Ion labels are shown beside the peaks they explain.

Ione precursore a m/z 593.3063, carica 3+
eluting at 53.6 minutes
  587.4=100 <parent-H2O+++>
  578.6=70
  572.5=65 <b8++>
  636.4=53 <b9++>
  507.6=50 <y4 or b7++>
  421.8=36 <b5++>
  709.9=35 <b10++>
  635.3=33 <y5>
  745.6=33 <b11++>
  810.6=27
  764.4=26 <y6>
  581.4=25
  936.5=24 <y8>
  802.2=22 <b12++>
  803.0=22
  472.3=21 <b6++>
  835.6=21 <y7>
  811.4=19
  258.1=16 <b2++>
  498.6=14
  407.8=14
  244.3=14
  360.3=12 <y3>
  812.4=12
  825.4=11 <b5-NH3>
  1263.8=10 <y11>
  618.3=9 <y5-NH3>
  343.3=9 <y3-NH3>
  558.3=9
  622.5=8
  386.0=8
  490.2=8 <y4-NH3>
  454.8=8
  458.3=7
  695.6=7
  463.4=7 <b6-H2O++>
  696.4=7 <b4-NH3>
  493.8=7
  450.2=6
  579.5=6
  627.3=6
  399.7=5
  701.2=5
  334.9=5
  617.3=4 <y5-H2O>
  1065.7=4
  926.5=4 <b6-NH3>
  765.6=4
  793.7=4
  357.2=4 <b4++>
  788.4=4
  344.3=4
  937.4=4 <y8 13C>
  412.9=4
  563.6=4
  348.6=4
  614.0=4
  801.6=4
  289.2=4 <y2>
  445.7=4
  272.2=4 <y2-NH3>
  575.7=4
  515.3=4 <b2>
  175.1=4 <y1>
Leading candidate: [+229.1629]-REPTETAEQFANR
How sure: 99%
PTMs: a TMT 6/10/11-plex tag on the N-terminus
Calculated monoisotopic mass: 1776.8958 Da
Bond coverage: 10 of 12
Source protein: Ancient ubiquitous protein 1 (PAPYR_10514, A0ABQ8U8M9)
Protein's organism: Paratrimastix pyriformis
Measured neutral mass: 1776.897 Da
Residues whose order the peaks leave open: R1-E2, P3-T4

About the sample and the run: The analysed material came from Paratrimastix pyriformis. Sample conditions: material: cells; tmt channels: differential centrifugation subcellular fractions (LOPIT). Digestion of the proteins employed trypsin. Mass spectrometer: Orbitrap Fusion. Fragmentation method: CID. Fragments were measured at unit resolution, so match them within 0.5 m/z.